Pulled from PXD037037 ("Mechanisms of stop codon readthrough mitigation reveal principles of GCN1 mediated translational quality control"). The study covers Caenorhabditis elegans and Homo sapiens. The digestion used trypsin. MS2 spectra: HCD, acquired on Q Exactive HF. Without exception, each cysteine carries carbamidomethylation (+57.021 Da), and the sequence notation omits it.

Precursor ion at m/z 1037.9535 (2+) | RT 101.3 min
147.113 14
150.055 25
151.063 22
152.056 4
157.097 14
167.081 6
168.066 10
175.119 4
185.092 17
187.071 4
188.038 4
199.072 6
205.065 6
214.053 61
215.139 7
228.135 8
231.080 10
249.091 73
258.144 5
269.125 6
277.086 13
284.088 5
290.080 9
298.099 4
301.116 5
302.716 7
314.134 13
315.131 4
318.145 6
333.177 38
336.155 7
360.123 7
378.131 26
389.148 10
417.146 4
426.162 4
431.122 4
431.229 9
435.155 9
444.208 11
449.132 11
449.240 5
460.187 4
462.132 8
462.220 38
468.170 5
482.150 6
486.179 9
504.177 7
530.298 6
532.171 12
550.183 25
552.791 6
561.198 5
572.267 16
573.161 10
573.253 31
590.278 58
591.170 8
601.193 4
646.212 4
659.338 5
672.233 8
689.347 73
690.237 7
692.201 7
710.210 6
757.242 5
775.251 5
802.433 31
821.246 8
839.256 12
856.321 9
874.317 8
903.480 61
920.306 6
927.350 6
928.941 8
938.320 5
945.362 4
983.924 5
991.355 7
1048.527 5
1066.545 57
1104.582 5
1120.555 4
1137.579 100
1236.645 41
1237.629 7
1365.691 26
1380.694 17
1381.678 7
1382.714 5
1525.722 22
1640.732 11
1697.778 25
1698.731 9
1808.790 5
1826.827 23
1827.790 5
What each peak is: 147.113: y(1) +K, 333.177: y(3) +GE, 462.220: y(4) +E, 590.278: y(5) +Q, 689.347: y(6) +V, 802.433: y(7) +I, 903.480: y(8) +T, 1066.545: y(9) +Y, 1137.579: y(10) +A, 1236.645: y(11) +V, 1365.691: y(12) +E, 1525.722: y(13) +C, 1697.778: y(15) +GD, 1826.827: y(16) +E, 249.091: b(2) +TM(+15.99), 378.131: b(3) +E, 435.155: b(4) +G, 550.183: b(5) +D, 710.210: b(6) +C, 839.256: b(7) +E, 938.320: b(8) +V, 258.144: y(2)-H2O, 444.208: y(4)-H2O, 572.267: y(5)-H2O, 573.253: y(5)-NH3, 1048.527: y(9)-H2O, 1120.555: y(10)-NH3, 1808.790: y(16)-H2O, 185.092: b(2)-CH4SO, 231.080: b(2)-H2O, 314.134: b(3)-CH4SO, 360.123: b(3)-H2O, 417.146: b(4)-H2O, 532.171: b(5)-H2O, 646.212: b(6)-CH4SO, 692.201: b(6)-H2O, 775.251: b(7)-CH4SO, 821.246: b(7)-H2O, 920.306: b(8)-H2O, 945.362: b(9)-CH4SO, 991.355: b(9)-H2O, 187.071: internal EG, 215.139: internal TI, 228.135: internal VQ, 277.086: internal M(+15.99)E, 290.080: internal CE, 315.131: internal QEG, 318.145: internal AYT-H2O, 336.155: internal AYT, 389.148: internal CEV, 449.132: internal M(+15.99)EGD, 449.240: internal AYTI, 460.187: internal CEVA, 462.132: internal EGDC, 504.177: internal DCEV
Best candidate: TM(+15.99)EGDCEVAYTIVQEGEK [99%]
Mods: oxidation on M2
Chemical formula: C85H135N21O35S2
Mass error: +2.6 ppm
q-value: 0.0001
Precursor neutral mass: 2073.892 Da
Residues whose order the peaks leave open: T1-M2, G16-E17